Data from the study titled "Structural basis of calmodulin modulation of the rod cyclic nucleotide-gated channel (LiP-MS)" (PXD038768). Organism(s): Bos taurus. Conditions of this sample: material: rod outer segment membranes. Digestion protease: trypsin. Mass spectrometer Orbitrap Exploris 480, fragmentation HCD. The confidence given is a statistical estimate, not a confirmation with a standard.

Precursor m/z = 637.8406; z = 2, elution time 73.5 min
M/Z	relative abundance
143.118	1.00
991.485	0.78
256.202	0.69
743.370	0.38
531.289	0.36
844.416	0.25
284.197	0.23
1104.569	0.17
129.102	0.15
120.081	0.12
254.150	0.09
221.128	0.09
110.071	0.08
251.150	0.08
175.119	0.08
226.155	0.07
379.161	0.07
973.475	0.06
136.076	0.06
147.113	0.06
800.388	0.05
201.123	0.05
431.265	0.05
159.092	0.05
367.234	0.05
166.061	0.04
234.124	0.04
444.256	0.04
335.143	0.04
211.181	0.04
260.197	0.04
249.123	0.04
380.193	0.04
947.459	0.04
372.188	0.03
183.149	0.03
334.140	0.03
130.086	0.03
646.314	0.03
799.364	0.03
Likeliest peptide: [Carbamidomethyl]-ILFTPDSPATR
ID confidence: probable
Calculated mass: 1273.6667 Da | Bonds covered: 8 of 10 | Neutral mass: 1273.667 Da | Stretches of unproven order: P8-T10
Identified fragments:
m/z 175.119: y(1)
m/z 444.256: y(4)
m/z 531.289: y(5)
m/z 646.314: y(6)
m/z 743.370: y(7)
m/z 372.188: y(7)++
m/z 844.416: y(8)
m/z 991.485: y(9)
m/z 1104.569: y(10)
m/z 284.197: b(2)
m/z 431.265: b(3)
m/z 973.475: y(9)-H2O
m/z 143.118: a(1)
m/z 256.202: a(2)
m/z 221.128: int. FT-CO
m/z 249.123: int. FT
m/z 120.081: imm F